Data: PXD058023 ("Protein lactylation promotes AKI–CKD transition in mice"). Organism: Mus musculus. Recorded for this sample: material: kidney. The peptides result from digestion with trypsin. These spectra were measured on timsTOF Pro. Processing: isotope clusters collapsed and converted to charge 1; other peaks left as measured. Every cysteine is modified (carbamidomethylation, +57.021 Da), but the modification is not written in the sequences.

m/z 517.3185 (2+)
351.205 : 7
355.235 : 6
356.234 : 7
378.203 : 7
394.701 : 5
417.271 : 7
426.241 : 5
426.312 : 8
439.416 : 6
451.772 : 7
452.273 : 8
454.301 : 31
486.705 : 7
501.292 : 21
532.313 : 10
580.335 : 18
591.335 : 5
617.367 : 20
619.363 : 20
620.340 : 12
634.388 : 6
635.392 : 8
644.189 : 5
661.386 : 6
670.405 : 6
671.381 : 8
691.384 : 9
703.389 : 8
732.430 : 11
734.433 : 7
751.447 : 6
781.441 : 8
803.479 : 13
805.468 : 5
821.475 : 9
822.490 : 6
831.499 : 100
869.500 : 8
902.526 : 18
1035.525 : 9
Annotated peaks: 417.271 y3 | 580.335 y4 | 821.475 y7 | 355.235 b4 | 454.301 b5 | 617.367 b6 | 831.499 b7 | 451.772 b8++ | 378.203 YK[hydroxyisobutyryl] internal | 452.273 b8++ isotope
Candidate: VLAAVYK[hydroxyisobutyryl]AL
Est. probability: 0.90
Mods: hydroxyisobutyrylation on K7 | Formula: C50H84N10O13 | Theoretical neutral mass: 1032.6219 Da | Precursor mass error: +0.5 ppm | Intensity explained: 45% | Bonds covered: 6 of 8 | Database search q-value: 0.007 | Measured neutral mass: 1032.622 Da | Termini: one end was not made by the enzyme | Order taken from the database: V1-L2